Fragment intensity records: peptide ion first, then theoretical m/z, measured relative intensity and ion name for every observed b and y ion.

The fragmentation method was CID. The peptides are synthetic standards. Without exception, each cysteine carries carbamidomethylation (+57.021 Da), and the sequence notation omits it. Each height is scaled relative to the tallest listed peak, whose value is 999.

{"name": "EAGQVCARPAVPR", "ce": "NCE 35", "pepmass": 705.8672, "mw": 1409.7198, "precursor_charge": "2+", "peak_list": [[258.108,10,"b3"],[272.172,130,"y2"],[371.240,50,"y3"],[386.167,20,"b4"],[442.277,20,"y4"],[463.753,20,"y8^2+"],[485.235,20,"b5"],[513.287,40,"y9^2+"],[539.330,480,"y5"],[577.317,50,"y10^2+"],[605.827,100,"y11^2+"],[641.346,999,"y12^2+"],[645.266,20,"b6"],[766.468,20,"y7"],[872.404,220,"b8"],[926.499,30,"y8"],[1040.494,40,"b10"],[1139.563,310,"b11"],[1236.615,80,"b12"],[1281.684,10,"y12"]]}

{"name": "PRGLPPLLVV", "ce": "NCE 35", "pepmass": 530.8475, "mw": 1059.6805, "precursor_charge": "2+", "peak_list": [[217.155,40,"y2"],[422.774,80,"b8^2+"],[424.267,50,"b4"],[472.308,999,"b9^2+"],[637.428,40,"y6"],[731.456,20,"b7"],[844.540,130,"b8"],[943.609,20,"b9"]]}

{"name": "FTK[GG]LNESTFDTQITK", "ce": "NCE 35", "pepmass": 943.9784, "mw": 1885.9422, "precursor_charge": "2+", "peak_list": [[361.245,110,"y3"],[426.727,40,"y7^2+"],[467.735,60,"b7^2+"],[477.251,70,"y8^2+"],[489.303,140,"y4"],[491.261,220,"b3"],[518.259,50,"b8^2+"],[520.767,40,"y9^2+"],[585.288,40,"y10^2+"],[590.351,450,"y5"],[591.793,80,"b9^2+"],[604.345,290,"b4"],[642.309,60,"y11^2+"],[649.307,70,"b10^2+"],[698.851,50,"y12^2+"],[699.830,60,"b11^2+"],[705.378,340,"y6"],[718.388,170,"b5"],[763.860,70,"b12^2+"],[819.920,829,"y13^2+"],[847.431,250,"b6"],[852.446,250,"y7"],[870.926,350,"b14^2+"],[934.463,909,"b7"],[953.494,250,"y8"],[1035.510,80,"b8"],[1040.526,679,"y9"],[1169.568,330,"y10"],[1182.579,130,"b9"],[1283.611,999,"y11"],[1297.606,160,"b10"],[1396.695,559,"y12"],[1398.654,90,"b11"],[1526.712,90,"b12"],[1639.796,190,"b13"],[1739.881,10,"y14"],[1740.844,50,"b14"]]}

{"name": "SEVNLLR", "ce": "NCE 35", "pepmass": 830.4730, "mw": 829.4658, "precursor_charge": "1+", "peak_list": [[288.203,20,"y2"],[316.150,20,"b3"],[401.287,50,"y3"],[430.193,40,"b4"],[515.330,70,"y4"],[543.277,140,"b5"],[614.398,999,"y5"],[656.361,40,"b6"]]}

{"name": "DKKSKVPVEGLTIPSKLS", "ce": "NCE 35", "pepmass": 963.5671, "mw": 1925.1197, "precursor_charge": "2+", "peak_list": [[347.229,20,"y3"],[372.224,30,"b3"],[434.261,20,"y4"],[459.256,30,"b4"],[522.800,10,"y10^2+"],[531.314,490,"y5"],[534.806,40,"b10^2+"],[572.335,40,"y11^2+"],[587.351,80,"b5"],[591.348,190,"b11^2+"],[620.861,20,"y12^2+"],[641.872,280,"b12^2+"],[644.398,60,"y6"],[670.395,30,"y13^2+"],[686.420,350,"b6"],[698.414,360,"b13^2+"],[734.443,20,"y14^2+"],[745.445,50,"y7"],[746.940,40,"b14^2+"],[777.959,30,"y15^2+"],[783.472,30,"b7"],[790.456,50,"b15^2+"],[842.006,250,"y16^2+"],[854.504,240,"b16^2+"],[858.529,80,"y8"],[882.541,50,"b8"],[906.054,999,"y17^2+"],[911.046,769,"b17^2+"],[915.551,190,"y9"],[1011.583,150,"b9"],[1044.594,100,"y10"],[1068.605,30,"b10"],[1143.662,320,"y11"],[1181.689,90,"b11"],[1240.715,919,"y12"],[1282.737,70,"b12"],[1339.783,170,"y13"],[1395.821,829,"b13"],[1467.878,50,"y14"],[1554.910,110,"y15"],[1579.905,10,"b15"]]}

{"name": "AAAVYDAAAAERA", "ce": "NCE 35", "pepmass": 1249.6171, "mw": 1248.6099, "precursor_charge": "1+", "peak_list": [[446.236,20,"y4"],[517.273,20,"y5"],[588.310,160,"y6"],[591.277,20,"b6"],[659.347,999,"y7"],[662.314,30,"b7"],[733.352,50,"b8"],[774.374,40,"y8"],[804.389,40,"b9"],[875.426,20,"b10"],[937.437,20,"y9"],[1004.468,10,"b11"],[1036.506,30,"y10"],[1107.543,80,"y11"],[1160.569,190,"b12"],[1178.580,689,"y12"]]}

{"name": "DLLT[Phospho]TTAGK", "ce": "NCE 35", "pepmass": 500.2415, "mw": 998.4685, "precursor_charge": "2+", "peak_list": [[147.113,10,"y1"],[204.134,90,"y2"],[229.118,569,"b2"],[275.171,90,"y3"],[342.202,180,"b3"],[376.219,140,"y4"],[386.186,250,"y7^2+"],[442.728,250,"y8^2+"],[477.267,140,"y5"],[523.216,10,"b4"],[624.264,20,"b5"],[658.281,549,"y6"],[725.312,10,"b6"],[771.365,999,"y7"],[796.349,40,"b7"],[853.370,20,"b8"]]}

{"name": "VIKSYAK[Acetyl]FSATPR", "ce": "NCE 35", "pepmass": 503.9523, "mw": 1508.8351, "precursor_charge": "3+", "peak_list": [[171.131,20,"b3^2+"],[175.119,10,"y1"],[213.160,170,"b2"],[214.647,10,"b4^2+"],[266.148,70,"y5^2+"],[272.172,110,"y2"],[331.697,20,"b6^2+"],[339.682,290,"y6^2+"],[341.255,70,"b3"],[373.219,410,"y3"],[416.750,739,"b7^2+"],[424.735,170,"y7^2+"],[428.287,30,"b4"],[444.257,579,"y4"],[460.253,100,"y8^2+"],[490.284,879,"b8^2+"],[531.289,999,"y5"],[533.800,400,"b9^2+"],[541.785,30,"y9^2+"],[569.319,150,"b10^2+"],[585.301,60,"y10^2+"],[591.350,70,"b5"],[619.843,80,"b11^2+"],[649.349,699,"y11^2+"],[662.387,120,"b6"],[678.357,759,"y6"],[705.891,110,"y12^2+"],[832.493,330,"b7"],[979.561,80,"b8"]]}

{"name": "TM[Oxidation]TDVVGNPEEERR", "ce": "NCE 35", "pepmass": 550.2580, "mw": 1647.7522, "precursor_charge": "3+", "peak_list": [[166.114,20,"y2^2+"],[175.119,10,"y1"],[249.090,90,"b2"],[350.138,20,"b3"],[465.165,40,"b4"],[493.736,100,"y8^2+"],[543.270,140,"y9^2+"],[564.233,10,"b5"],[592.805,160,"y10^2+"],[650.318,190,"y11^2+"],[663.302,10,"b6"],[700.842,999,"y12^2+"],[737.828,20,"b13^2+"],[774.360,30,"y13^2+"]]}

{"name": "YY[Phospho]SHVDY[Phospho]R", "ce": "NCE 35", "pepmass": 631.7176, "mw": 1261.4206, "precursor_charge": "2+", "peak_list": [[316.099,10,"b4^2+"],[385.155,50,"y5^2+"],[407.100,30,"b2"],[418.149,999,"y2"],[428.671,160,"y6^2+"],[494.132,30,"b3"],[533.176,210,"y3"],[730.260,110,"b5"],[769.303,100,"y5"],[845.287,809,"b6"],[856.335,140,"y6"],[1088.316,30,"b7"]]}

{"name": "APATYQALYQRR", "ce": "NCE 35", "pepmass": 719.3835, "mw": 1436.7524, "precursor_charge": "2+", "peak_list": [[240.134,100,"b3"],[331.220,29,"y2"],[341.182,143,"b4"],[403.735,29,"y6^2+"],[459.279,143,"y3"],[467.764,43,"y7^2+"],[504.245,128,"b5"],[549.296,271,"y8^2+"],[599.820,542,"y9^2+"],[622.342,200,"y4"],[632.304,571,"b6"],[635.339,628,"y10^2+"],[683.865,457,"y11^2+"],[703.341,228,"b7"],[735.426,100,"y5"],[806.463,200,"y6"],[816.425,185,"b8"],[934.522,157,"y7"],[979.488,71,"b9"],[1097.585,100,"y8"],[1107.547,57,"b10"],[1198.633,100,"y9"],[1263.648,999,"b11"],[1269.670,43,"y10"]]}